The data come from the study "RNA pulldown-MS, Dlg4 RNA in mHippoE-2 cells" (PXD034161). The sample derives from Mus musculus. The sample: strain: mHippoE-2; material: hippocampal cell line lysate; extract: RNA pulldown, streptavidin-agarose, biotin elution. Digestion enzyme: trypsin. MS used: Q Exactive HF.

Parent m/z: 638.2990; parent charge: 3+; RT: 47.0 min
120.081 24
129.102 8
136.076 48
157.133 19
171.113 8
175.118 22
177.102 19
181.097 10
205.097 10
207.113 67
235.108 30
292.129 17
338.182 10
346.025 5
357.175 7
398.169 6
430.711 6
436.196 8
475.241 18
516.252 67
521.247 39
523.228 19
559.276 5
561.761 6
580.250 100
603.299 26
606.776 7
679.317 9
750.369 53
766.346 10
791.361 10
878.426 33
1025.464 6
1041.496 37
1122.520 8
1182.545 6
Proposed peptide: GFGQSNSLPTASSVGSGM(+15.99)GR
Estimated confidence: probable
Backbone bonds with an ion: 9 of 19; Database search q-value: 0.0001; Stretches of unproven order: G1-F2, G3-L8, T10-S12, G17-G19
Peak assignments: 120.081 -> immonium F, 175.118 -> y1, 177.102 -> a2, 205.097 -> b2, 357.175 -> internal PTAS, 436.196 -> y4, 516.252 -> y6-64, 523.228 -> y5, 561.761 -> y12^2+, 580.250 -> y6, 679.317 -> y7, 766.346 -> y8, 791.361 -> b8, 1025.464 -> y11, 1122.520 -> y12
Probable co-eluting peptide: SFYQFQHYR (2+), giving 235.108 -> b2, 338.182 -> y2, 398.169 -> b3, 475.241 -> y3, 603.299 -> y4, 750.369 -> y5, 878.426 -> y6